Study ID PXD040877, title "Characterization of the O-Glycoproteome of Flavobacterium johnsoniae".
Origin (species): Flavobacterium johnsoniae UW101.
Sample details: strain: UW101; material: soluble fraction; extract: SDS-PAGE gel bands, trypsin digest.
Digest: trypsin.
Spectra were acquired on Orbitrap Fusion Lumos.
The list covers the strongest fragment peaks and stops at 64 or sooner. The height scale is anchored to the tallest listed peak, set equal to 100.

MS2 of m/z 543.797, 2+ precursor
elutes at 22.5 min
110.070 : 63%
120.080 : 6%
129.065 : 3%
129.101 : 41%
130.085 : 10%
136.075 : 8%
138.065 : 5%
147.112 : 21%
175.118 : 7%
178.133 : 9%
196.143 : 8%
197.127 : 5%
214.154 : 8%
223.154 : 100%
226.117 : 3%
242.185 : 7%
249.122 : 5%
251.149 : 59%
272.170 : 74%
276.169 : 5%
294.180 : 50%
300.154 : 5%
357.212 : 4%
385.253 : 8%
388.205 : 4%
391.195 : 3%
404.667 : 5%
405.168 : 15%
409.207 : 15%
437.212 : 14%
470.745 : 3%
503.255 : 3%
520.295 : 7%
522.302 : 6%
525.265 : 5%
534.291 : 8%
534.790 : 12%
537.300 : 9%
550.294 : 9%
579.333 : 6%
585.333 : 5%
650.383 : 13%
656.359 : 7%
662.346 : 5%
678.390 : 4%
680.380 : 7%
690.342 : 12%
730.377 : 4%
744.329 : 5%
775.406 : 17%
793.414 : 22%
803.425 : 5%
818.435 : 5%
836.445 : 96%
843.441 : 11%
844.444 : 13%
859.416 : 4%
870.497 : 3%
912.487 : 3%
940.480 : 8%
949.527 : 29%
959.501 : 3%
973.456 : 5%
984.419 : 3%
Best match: HIGEIKDFK (0.99)
PTMs: none
Backbone bonds with an ion: 7 of 8
Measured neutral mass: 1085.579 Da
Interpreted peaks:
mz,ion
110.070,imm H
120.080,imm F
129.101,y1-H2O
130.085,y1-NH3
147.112,y1
223.154,a2
242.185,int IK
251.149,b2
276.169,y2-H2O
294.180,y2
300.154,int IGE
357.212,int IKD
388.205,b7-H2O++
391.195,y3-H2O
409.207,y3
437.212,b4
470.745,b8++
522.302,a5
534.790,p-H2O++
537.300,y4
550.294,b5
650.383,y5
678.390,b6
775.406,b7-H2O
793.414,b7
818.435,y7-H2O
836.445,y7
912.487,a8
940.480,b8
949.527,y8
Apparently also in the isolation window: QIYTGHPLR, 2+, precursor 542.79. Ions: y1 175.118, y3 385.253, y5 579.333, y6 680.380, y7 843.441